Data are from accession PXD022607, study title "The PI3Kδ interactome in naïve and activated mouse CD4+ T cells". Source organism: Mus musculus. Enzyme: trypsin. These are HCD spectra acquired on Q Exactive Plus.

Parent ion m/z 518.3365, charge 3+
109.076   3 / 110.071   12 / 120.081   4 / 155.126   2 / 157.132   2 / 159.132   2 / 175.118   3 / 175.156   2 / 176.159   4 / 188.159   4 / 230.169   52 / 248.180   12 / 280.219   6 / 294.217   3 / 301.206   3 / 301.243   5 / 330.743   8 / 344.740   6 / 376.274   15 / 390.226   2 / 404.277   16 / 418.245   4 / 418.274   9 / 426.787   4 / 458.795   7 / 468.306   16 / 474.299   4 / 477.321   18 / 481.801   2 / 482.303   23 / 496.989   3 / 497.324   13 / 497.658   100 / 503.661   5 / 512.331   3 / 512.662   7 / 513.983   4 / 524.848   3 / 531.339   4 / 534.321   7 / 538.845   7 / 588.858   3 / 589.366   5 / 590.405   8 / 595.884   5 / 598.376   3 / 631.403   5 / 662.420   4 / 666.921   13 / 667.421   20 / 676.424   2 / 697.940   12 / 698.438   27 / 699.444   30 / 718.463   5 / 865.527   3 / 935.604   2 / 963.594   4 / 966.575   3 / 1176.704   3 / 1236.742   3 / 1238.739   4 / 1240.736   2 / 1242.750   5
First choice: (tmt)-K(tmt)TFQITK(tmt) (50%); alternatively (tmt)-K(tmt)TFQLTK(tmt) (50%)
The sequence fits with Ile and with Leu.
Neutral mass: 1551.988 Da
Labelled peaks (top candidate): y1 = 376.274, y2 = 477.321, y3 = 590.405, y4 = 718.463, y5 = 865.527, y6 = 966.575, b1++ = 294.217, b2++ = 344.740, b3++ = 418.274, b4 = 963.594, b4++ = 482.303, b5++ = 538.845, b6++ = 589.366, a4 = 935.604, precursor-H2O+++ = 512.331, precursor-NH3+++ = 512.662, immonium F = 120.081, whole tag = 230.169